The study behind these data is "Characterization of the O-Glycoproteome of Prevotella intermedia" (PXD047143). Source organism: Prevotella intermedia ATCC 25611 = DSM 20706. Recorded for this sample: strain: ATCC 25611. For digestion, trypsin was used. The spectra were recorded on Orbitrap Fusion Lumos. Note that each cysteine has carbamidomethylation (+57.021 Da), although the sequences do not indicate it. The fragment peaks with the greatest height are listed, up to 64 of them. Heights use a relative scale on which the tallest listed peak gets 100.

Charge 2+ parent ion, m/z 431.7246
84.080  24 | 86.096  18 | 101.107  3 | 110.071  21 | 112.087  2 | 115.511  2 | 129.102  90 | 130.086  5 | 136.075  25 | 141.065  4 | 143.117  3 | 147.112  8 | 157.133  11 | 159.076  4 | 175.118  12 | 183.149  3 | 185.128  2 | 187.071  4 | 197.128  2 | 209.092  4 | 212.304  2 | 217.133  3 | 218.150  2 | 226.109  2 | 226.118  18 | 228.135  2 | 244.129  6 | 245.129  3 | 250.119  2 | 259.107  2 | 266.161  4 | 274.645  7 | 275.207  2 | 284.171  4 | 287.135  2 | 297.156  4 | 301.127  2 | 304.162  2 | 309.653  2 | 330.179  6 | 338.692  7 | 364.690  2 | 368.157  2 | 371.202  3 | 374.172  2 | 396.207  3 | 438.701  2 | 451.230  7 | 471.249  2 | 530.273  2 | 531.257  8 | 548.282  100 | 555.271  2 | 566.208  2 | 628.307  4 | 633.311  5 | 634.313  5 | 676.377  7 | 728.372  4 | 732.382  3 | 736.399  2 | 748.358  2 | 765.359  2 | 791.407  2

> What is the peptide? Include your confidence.
ADKPFER - 99%

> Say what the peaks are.
84.080 Imm-K-NH3 | 101.107 Imm-K | 112.087 Imm-R-NH3 | 159.076 a2 | 175.118 y1 | 187.071 b2 | 274.645 y4^2 | 287.135 y2-NH3 | 297.156 b3-H2O | 304.162 y2 | 330.179 y5-NH3^2 | 338.692 y5^2 | 374.172 int PFE | 396.207 y6^2 | 451.230 y3 | 530.273 y4-H2O | 531.257 y4-NH3 | 548.282 y4 | 676.377 y5 | 791.407 y6